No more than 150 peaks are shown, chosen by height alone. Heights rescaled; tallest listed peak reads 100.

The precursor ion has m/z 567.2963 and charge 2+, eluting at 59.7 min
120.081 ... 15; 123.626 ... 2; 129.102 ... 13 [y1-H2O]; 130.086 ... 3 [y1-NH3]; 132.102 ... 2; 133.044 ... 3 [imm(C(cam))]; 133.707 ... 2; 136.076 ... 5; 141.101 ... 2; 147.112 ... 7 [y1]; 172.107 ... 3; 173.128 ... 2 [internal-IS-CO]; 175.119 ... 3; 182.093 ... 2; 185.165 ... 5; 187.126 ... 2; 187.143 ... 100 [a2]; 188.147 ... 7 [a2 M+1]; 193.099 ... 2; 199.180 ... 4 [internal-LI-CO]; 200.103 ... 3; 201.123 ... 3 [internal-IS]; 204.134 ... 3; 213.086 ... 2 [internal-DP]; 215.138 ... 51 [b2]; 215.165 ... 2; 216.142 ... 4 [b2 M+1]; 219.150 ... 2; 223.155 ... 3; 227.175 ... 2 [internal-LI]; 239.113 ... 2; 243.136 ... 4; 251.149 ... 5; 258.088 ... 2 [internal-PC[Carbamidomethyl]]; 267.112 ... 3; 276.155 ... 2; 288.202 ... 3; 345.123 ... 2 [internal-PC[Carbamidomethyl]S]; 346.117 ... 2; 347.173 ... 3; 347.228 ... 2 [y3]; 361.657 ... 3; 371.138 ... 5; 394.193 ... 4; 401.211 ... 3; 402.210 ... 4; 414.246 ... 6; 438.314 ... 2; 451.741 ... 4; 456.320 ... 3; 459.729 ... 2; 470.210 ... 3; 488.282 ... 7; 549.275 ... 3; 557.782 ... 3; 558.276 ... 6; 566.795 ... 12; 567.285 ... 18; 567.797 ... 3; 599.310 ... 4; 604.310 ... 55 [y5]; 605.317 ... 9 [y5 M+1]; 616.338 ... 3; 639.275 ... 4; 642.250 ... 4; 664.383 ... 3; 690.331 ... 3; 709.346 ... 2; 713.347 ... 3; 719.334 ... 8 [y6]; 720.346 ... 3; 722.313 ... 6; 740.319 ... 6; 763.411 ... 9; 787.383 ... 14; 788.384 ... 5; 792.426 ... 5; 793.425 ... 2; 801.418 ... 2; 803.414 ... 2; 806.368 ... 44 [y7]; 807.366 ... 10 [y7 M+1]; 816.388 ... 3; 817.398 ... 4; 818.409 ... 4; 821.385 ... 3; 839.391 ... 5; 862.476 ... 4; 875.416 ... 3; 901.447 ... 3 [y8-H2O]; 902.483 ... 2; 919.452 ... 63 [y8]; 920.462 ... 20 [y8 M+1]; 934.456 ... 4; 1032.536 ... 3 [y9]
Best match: TLISDPC[Carbamidomethyl]SIK [99%]
PTMs: carbamidomethylation on C7
Molecular formula: C48H84N12O17S
Calculated monoisotopic mass: 1132.5798 Da
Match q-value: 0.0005
Observed mass: 1132.578 Da
Residues whose order the peaks leave open: P6-C7, S8-I9
Further peaks fit a co-eluting peptide: HEVSGETVVFQGGGLGK, charge 3, m/z 567.62; its peaks: y2 at 204.134, y6 at 488.282, y7 at 616.338, b6 at 639.275, b7 at 740.319, y8 at 763.411, b8 at 839.391, y9 at 862.476

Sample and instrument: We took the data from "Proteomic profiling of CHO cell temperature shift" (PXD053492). The biological source of the sample is Cricetulus griseus. Recorded for this sample: strain: CHO-K1 (monoclonal antibody producing); material: cells; medium: SFM-II; treatment: 37 °C (no shift). The proteins were cleaved with trypsin. Instrument: Orbitrap Eclipse (fragmentation by HCD).